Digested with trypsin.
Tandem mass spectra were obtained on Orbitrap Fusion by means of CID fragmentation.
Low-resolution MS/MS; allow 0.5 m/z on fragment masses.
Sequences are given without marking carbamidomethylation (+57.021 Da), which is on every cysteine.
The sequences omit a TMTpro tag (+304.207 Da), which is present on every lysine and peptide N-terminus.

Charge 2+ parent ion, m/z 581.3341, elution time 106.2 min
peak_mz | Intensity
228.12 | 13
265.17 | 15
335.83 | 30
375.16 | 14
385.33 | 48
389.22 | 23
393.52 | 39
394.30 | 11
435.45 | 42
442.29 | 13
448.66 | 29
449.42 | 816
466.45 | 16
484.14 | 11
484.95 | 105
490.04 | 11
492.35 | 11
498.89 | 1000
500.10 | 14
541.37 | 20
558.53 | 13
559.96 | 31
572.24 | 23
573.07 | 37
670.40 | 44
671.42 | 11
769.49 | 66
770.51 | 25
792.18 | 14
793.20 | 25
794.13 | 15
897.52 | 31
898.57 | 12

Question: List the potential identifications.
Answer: HVEVQVF (confidence 99%)

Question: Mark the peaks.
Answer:
* 498.89 = b6^2+
* 449.42 = b5^2+
* 769.49 = b4
* 385.33 = b4^2+
* 670.40 = b3
* 897.52 = b5
* 770.51 = b4 isotope
* 541.37 = b2
* 265.17 = y2
* 898.57 = b5 isotope
* 671.42 = b3 isotope

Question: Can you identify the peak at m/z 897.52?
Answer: The ion at m/z 897.52 is b5, corresponding to the first 5 residues (HVEVQ), charge 1+.

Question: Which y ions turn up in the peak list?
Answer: y2.